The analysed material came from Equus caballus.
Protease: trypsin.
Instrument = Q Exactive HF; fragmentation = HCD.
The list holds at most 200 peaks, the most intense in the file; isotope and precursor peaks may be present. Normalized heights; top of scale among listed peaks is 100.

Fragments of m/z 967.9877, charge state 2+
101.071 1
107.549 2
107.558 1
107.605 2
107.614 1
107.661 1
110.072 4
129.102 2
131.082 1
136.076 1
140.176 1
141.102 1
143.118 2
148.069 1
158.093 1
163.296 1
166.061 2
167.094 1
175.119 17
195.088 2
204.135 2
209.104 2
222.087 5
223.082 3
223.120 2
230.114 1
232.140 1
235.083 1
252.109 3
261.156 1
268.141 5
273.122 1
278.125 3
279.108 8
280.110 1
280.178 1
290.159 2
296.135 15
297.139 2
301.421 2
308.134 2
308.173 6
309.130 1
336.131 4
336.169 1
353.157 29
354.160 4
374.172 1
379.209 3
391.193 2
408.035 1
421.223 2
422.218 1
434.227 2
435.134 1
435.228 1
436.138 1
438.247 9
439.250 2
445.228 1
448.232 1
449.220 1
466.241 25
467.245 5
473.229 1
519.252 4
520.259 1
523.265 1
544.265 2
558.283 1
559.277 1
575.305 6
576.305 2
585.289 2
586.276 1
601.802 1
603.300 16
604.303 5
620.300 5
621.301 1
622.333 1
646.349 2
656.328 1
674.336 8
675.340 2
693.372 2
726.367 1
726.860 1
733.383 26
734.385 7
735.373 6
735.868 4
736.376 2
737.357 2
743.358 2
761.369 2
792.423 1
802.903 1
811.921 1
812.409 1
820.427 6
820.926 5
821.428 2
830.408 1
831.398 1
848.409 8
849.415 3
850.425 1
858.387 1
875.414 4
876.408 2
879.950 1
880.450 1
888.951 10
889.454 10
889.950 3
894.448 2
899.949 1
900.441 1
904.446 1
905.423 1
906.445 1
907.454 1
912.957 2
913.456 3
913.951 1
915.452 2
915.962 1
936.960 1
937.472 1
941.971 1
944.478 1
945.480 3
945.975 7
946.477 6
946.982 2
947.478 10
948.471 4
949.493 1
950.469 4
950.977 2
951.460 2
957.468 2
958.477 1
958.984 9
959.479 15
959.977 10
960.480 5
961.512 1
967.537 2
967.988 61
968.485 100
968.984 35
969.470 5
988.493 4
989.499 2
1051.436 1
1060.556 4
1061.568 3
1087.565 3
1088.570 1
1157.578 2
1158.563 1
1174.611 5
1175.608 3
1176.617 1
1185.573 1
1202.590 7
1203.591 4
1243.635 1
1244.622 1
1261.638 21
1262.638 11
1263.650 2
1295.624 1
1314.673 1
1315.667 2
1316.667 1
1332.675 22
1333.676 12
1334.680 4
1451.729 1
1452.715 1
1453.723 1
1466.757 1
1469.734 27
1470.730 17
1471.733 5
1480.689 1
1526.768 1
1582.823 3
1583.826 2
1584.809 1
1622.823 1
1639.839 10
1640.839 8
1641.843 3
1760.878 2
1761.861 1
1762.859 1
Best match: [+57.0215]-THGIHASNIVDLTQTDR (confidence 80%) or TH[+57.0215]GIHASNIVDLTQTDR (confidence 5%)
Positional isomers that this scan does not fully resolve.
Measured neutral mass: 1933.961 Da
Ions assigned (best match): 968.485 (parent^2 iso1); 967.988 (parent^2); 968.984 (parent^2 iso2); 353.157 (b3); 1469.734 (y13); 733.383 (y6); 466.241 (b4); 1332.675 (y12); 1261.638 (y11); 1470.730 (y13 iso1); 175.119 (y1); 603.300 (b5); 296.135 (b2); 959.479 (parent-17^2); 1333.676 (y12 iso1); 1262.638 (y11 iso1); 888.951 (y16^2); 947.478 (y8); 959.977 (parent-17^2 iso1); 1639.839 (y15); 889.454 (y16^2 iso1); 438.247 (a4); 958.984 (parent-18^2); 848.409 (y7); 1640.839 (y15 iso1); 674.336 (b6); 1202.590 (b11); 734.385 (y6 iso1); 308.173 (int(HGI)); 735.373 (y13^2); 820.427 (y15^2); 575.305 (a5); 1471.733 (y13 iso2); 268.141 (a2); 1174.611 (y10); 620.300 (y5); 820.926 (y15^2 iso1); 604.303 (b5 iso1); 467.245 (b4 iso1); 960.480 (parent-17^2 iso2); 110.072 (imm. H); 875.414 (b8); 988.493 (b9); 1203.591 (b11 iso1); 1060.556 (y9); 354.160 (b3 iso1); 735.868 (y13^2 iso1); 1334.680 (y12 iso2); 519.252 (y4); 1175.608 (y10 iso1); 849.415 (y7 iso1); 1582.823 (y14); 278.125 (b2-18); 1061.568 (y9 iso1); 1087.565 (b10); 1641.843 (y15 iso2); 889.950 (y16^2 iso2); 379.209 (int(GIHA)); 1263.650 (y11 iso2); 209.104 (int(HA)); 675.340 (b6 iso1); 391.193 (y3); 761.369 (b7); 1315.667 (b12); 989.499 (b9 iso1); 1583.826 (y14 iso1); 195.088 (int(HG)); 576.305 (a5 iso1); 736.376 (y13^2 iso2); 743.358 (b7-18); 821.428 (y15^2 iso2); 297.139 (b2 iso1); 585.289 (b5-18); 439.250 (a4 iso1); 1157.578 (y10-17); 1088.570 (b10 iso1); 621.301 (y5 iso1); 1453.723 (y13-17 iso1); 1451.729 (y13-18); 601.802 (b11^2); 880.450 (y16-18^2 iso1); 1243.635 (y11-18); 445.228 (int(HGIH)); 1452.715 (y13-17); 830.408 (y7-18); 1316.667 (b12 iso1); 131.082 (a1); 1314.673 (y12-18); 850.425 (y7 iso2); 448.232 (b4-18); 167.094 (int(HG-28)); 158.093 (y1-17); 273.122 (y2-17); 726.367 (y13-18^2); 101.071 (imm. Q); 230.114 (int(TQ)); 879.950 (y16-18^2); 1622.823 (y15-17); 1185.573 (b11-17); 656.328 (b6-18); 1244.622 (y11-17); 520.259 (y4 iso1); 858.387 (b8-17); 1526.768 (b14-18); 1176.617 (y10 iso2)